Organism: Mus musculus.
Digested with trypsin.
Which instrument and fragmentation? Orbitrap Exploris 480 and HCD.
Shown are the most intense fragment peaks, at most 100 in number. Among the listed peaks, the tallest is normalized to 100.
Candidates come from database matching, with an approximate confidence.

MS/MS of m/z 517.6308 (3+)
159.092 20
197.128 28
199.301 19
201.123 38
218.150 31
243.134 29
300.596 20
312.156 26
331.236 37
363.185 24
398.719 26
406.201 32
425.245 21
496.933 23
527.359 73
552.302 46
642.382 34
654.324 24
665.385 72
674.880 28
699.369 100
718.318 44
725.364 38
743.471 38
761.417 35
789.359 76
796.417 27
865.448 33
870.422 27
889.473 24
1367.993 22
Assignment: LDLKDNPLDPVLAK (90%)
Modified residues: none; Molecular formula: C70H119N17O22; Theoretical neutral mass: 1549.8716 Da; Explained intensity: 35%; Cleavages seen: 6 of 13; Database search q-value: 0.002; Protein: Leucine-rich repeat-containing protein 59 (Lrrc59, Q922Q8); Taxon: Mus musculus; Precursor neutral mass: 1549.871 Da; Cleavage: one end was not made by the enzyme; Order not shown by the fragments: L1-N6, P10-V11, A13-K14
Ion assignments: a2 201.12, y2 218.15, int(DPV) 312.16, y3 331.24, b7++ 398.72, y5 527.36, y6 642.38, b6 699.37, b7 796.42